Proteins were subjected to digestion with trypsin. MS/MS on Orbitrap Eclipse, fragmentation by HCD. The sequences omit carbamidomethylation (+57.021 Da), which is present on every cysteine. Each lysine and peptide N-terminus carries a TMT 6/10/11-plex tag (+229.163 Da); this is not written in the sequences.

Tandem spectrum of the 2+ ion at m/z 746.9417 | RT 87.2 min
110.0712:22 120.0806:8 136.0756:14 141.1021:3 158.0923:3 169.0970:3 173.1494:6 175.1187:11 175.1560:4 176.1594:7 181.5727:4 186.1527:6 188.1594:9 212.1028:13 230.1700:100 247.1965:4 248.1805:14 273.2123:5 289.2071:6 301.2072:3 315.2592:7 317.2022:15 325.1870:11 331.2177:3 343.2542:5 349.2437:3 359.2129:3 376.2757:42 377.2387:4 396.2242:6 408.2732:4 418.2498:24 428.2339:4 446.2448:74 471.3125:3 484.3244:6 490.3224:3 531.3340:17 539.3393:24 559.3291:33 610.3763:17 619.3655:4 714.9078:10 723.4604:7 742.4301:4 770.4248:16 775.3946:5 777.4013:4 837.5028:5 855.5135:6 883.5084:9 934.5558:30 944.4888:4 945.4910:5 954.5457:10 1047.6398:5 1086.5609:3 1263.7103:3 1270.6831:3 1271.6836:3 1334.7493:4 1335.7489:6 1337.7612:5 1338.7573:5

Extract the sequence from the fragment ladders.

The neutral mass is 1491.869 Da for the 2+ precursor at m/z 746.9417.

The y ions, taken from the C-terminus, build up from water plus a proton (19.018):
y1 376.2757: +357.2579 = K(+229.16)
y2 539.3393: +163.0636 = Y
y3 610.3763: +71.0370 = A
y4 723.4604: +113.0841 = L/I
y5 837.5028: +114.0424 = N
y6 934.5558: +97.0530 = P
y7 1047.6398: +113.0840 = L/I
Difference between MH+ and the last y ion: 445.24 = a mass that would fit D + T, or E + S, after taking off the terminal +229.16

b ions in order from the N-terminus, measured from a proton (1.007):
b1 317.2022: +316.1949 = S with the terminal +229.16
b2 446.2448: +129.0426 = E
b3 559.3291: +113.0843 = L/I
b5 770.4248: +211.0957 = a mass that would fit N + P
b6 883.5084: +113.0836 = L/I
b7 954.5457: +71.0373 = A
From the final b ion to the full peptide (MH+, water subtracted): 520.32 = a mass that would fit K(+229.16) + Y

With a calculated mass of 1491.870 Da, SELPNLAYK is the matched peptide. Caveat: nothing in these steps tells L from I.

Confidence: 99%
Interpreted peaks:
imm(Y): 136.0756
internal-PN: 212.1028
tag ion: 230.1700
a1: 289.2071
b1: 317.2022
internal-LPN: 325.1870
y1: 376.2757
internal-PNLA: 396.2242
a2: 418.2498
b2-H2O: 428.2339
b2: 446.2448
a3: 531.3340
y2: 539.3393
b3: 559.3291
y3: 610.3763
y4: 723.4604
a5: 742.4301
b5: 770.4248
y5: 837.5028
a6: 855.5135
b6: 883.5084
y6: 934.5558
b7: 954.5457
y7: 1047.6398